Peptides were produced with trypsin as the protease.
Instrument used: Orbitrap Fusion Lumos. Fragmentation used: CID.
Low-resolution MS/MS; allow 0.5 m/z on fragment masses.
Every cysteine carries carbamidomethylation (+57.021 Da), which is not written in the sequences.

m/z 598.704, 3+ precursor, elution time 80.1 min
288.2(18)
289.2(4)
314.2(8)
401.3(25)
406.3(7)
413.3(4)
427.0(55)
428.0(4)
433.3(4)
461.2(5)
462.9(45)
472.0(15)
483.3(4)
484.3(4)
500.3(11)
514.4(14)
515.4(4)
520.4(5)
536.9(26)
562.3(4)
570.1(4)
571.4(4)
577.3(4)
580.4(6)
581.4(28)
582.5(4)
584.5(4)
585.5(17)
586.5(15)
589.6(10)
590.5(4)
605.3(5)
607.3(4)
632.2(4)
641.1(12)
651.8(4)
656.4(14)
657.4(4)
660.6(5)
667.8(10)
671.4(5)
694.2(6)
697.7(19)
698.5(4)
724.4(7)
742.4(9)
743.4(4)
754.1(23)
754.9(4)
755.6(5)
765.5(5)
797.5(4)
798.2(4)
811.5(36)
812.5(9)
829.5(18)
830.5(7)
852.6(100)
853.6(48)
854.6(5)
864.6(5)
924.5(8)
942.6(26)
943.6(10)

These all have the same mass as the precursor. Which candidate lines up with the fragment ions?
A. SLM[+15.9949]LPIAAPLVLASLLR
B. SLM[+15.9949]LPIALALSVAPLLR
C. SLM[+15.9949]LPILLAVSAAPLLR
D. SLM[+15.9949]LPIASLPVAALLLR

SLM[+15.9949]LPIASLPVAALLLR, labeled D. Count of matched b and y ions: 10 for A, 11 for B, 10 for C and 18 for D.

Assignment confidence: firm
Annotation: 288.2 is y2, 401.3 is y3, 514.4 is y4, 585.5 is y5, 656.4 is y6, 755.6 is y7, 852.6 is y8, 427.0 is y8++, 667.8 is y13++, 461.2 is b4, 671.4 is b6, 742.4 is b7, 829.5 is b8, 942.6 is b9, 472.0 is b9++, 605.3 is b12++, 641.1 is b13++, 697.7 is b14++, 754.1 is b15++, 811.5 is b8-H2O, 924.5 is b9-H2O, 462.9 is b9-H2O++, 515.4 is y4 M+1, 657.4 is y6 M+1, 743.4 is b7 M+1, 812.5 is b8-H2O M+1, 830.5 is b8 M+1, 853.6 is y8 M+1, 943.6 is b9 M+1